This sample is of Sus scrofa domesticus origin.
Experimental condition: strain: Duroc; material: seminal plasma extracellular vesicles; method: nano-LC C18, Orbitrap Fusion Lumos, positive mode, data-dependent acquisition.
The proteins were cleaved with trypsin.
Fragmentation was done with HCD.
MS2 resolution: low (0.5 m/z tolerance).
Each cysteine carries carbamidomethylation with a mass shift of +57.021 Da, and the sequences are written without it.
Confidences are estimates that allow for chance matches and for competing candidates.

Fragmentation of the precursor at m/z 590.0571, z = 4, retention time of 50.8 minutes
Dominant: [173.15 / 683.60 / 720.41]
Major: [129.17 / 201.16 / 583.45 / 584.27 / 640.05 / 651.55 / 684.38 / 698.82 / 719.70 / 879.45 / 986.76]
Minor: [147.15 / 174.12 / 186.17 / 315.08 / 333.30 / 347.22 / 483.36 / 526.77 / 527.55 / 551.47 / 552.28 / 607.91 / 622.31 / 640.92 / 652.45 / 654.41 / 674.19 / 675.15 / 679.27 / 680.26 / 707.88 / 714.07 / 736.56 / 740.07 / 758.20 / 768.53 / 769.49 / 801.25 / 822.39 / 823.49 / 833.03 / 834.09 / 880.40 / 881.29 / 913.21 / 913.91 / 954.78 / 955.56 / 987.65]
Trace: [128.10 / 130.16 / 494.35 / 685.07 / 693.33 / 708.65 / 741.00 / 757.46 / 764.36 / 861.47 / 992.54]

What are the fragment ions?
147.15 [y_1+], 494.35 [y_4+], 551.47 [y_5+], 583.45 [y_11++], 640.05 [y_12++], 683.60 [y_13++], 740.07 [y_14++], 768.53 [y_15++], 833.03 [y_16++], 913.21 [y_17++], 986.76 [y_18++], 719.70 [y_20+++], 201.16 [b_2+], 693.33 [b_6+], 822.39 [b_7+], 879.45 [b_8+], 992.54 [b_9+], 129.17 [y_1-H2O+], 764.36 [y_8-H2O+], 861.47 [b_8-H2O+], 173.15 [a_2+], 552.28 [y_5+ M+1], 880.40 [b_8+ M+1]

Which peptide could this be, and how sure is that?
- SLGKFCEGLSILNRGSSGM(+15.99)TVK, probability 99%

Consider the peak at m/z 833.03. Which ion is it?
Ion: y_16++. m/z: 833.03. Corresponds to the last 16 residues (EGLSILNRGSSGMTVK), charge 2+.